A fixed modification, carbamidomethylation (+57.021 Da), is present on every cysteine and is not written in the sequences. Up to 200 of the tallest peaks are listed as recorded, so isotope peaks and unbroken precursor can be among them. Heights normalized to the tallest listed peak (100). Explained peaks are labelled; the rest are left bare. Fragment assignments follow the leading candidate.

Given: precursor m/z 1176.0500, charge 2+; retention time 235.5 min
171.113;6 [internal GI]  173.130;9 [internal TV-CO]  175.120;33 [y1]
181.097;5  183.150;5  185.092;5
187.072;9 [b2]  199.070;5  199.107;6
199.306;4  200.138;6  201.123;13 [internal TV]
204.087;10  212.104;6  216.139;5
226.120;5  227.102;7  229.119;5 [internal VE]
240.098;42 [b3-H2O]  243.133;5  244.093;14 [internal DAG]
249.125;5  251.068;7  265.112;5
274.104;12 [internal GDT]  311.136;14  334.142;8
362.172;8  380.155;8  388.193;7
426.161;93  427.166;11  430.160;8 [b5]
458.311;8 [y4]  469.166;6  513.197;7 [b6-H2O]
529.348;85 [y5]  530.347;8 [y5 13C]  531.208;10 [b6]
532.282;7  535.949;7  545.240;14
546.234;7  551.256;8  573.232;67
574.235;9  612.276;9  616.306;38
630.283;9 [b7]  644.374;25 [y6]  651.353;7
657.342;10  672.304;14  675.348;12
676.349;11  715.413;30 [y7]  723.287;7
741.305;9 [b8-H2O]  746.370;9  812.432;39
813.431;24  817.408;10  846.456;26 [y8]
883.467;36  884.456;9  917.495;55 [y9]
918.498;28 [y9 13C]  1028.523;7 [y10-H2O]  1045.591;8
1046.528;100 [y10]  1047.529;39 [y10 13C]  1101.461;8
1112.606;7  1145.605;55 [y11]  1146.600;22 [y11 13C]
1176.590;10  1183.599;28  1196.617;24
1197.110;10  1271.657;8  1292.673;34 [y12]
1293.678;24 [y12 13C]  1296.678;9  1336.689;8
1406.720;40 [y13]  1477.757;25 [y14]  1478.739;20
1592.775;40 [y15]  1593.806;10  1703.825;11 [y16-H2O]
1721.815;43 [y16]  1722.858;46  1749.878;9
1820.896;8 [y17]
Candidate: ADAGDTVEDANFVEAMADAGILR
Confidence: 99%
Modifications: none
Precursor error: +4.6 ppm
Bond coverage: 17 of 22
Organism: Homo sapiens

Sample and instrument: Derived from Homo sapiens. Recorded for this sample: material: colon mucosa biopsy (sigmoid); clinical group: ulcerative colitis (non-inflamed tissue); method: nanoLC C18, Q Exactive Plus, positive DDA, label-free. Frag. method: HCD.